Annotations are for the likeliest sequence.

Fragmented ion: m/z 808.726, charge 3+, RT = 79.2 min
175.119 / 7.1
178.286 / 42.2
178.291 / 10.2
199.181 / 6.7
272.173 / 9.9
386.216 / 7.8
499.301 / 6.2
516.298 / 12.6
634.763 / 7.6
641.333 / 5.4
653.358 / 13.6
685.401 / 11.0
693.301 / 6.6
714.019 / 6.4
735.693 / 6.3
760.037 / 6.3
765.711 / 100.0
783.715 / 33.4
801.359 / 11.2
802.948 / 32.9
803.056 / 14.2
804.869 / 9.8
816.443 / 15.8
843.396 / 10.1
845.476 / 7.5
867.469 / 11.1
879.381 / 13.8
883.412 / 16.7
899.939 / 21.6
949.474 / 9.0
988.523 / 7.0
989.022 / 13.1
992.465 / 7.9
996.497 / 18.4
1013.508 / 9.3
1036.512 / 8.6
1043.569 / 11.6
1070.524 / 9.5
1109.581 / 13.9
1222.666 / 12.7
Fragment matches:
* 175.119 = y1+
* 272.173 = y2+
* 386.216 = y3+
* 499.301 = y4+
* 685.401 = y6+
* 816.443 = y7+
* 1043.569 = y9+
* 634.763 = b11++
* 804.869 = b14++
* 803.056 = p-NH3+++
First choice: SC[+57.0215]HNC[+57.0215]PDVVQALNLMSVLNPR
ID confidence: high, 90%
Chemical formula: C100H166N32O32S3; Backbone bonds with an ion: 8 of 20; Protein match: Alkyl hydroperoxide reductase subunit F (ahpF, P35340); Taxon: Escherichia coli; Measured neutral mass: 2423.156 Da; Residues the ladder does not order: S1-A11, N13-L14, S16-V17

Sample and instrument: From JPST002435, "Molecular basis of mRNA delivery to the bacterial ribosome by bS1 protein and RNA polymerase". Source organism: Escherichia coli. Recorded for this sample: fraction: peptide SEC fraction 8. The protease here was trypsin. How were the spectra acquired? On Orbitrap Fusion Lumos, using HCD.